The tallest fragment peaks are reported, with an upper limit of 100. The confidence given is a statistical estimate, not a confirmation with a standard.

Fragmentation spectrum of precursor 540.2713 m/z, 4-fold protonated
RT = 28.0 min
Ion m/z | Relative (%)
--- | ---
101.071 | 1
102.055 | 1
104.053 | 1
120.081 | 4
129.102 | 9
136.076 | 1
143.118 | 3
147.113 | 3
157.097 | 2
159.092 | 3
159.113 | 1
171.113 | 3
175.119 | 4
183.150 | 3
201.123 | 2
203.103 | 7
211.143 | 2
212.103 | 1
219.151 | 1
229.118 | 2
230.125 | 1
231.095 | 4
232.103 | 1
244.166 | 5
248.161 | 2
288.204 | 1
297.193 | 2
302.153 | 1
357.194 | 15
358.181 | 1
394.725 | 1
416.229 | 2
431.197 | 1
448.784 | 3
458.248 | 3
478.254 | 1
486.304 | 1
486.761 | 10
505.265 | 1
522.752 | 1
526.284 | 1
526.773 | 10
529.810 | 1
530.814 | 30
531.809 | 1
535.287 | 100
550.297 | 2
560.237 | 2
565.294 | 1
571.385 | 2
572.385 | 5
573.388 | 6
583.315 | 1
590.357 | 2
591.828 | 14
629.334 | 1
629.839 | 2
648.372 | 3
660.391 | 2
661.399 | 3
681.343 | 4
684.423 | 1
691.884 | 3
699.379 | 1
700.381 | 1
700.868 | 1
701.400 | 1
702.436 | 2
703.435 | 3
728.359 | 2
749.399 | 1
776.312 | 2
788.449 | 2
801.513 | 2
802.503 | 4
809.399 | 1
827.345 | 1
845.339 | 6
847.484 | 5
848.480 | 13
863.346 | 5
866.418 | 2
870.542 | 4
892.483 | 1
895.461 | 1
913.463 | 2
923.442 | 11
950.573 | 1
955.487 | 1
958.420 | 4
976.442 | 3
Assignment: MGIEETDSIIPGGIYHNRR
Probability correct: 90%
Molecular formula: C92H148N28O30S; Theoretical neutral mass: 2157.0637 Da; Matched intensity: 52%; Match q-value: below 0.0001; Protein's organism: Cellulophaga lytica; Measured neutral mass: 2157.056 Da; Stretches of unproven order: M1-I3, G13-R18
Matched peaks:
102.055: imm. E
104.053: imm. M
136.076: imm. Y
143.118: internal GI-CO
171.113: internal GI
175.119: y1
183.150: internal IP-CO
201.123: internal SI
211.143: internal IP
212.103: internal PGG
302.153: b3
357.194: y9³⁺
431.197: b4
458.248: y7²⁺
486.761: y8²⁺
526.773: y9-NH3²⁺
535.287: y9²⁺
560.237: b5
565.294: y4-NH3
583.315: y10-NH3²⁺
591.828: y10²⁺
648.372: y11²⁺
691.884: y12²⁺
728.359: y5-NH3
749.399: y13²⁺
776.312: b7
845.339: b8-H2O
863.346: b8
955.487: y8-NH3
958.420: b9-H2O

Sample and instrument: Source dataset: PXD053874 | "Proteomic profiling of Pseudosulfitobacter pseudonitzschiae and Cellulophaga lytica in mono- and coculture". The study's record names Cellulophaga lytica and Pseudosulfitobacter pseudonitzschiae. Sample conditions: material: cells from agar colonies; medium: RMAR agar (1.2% agar). The protease here was trypsin. Setup: Orbitrap Exploris 480, HCD.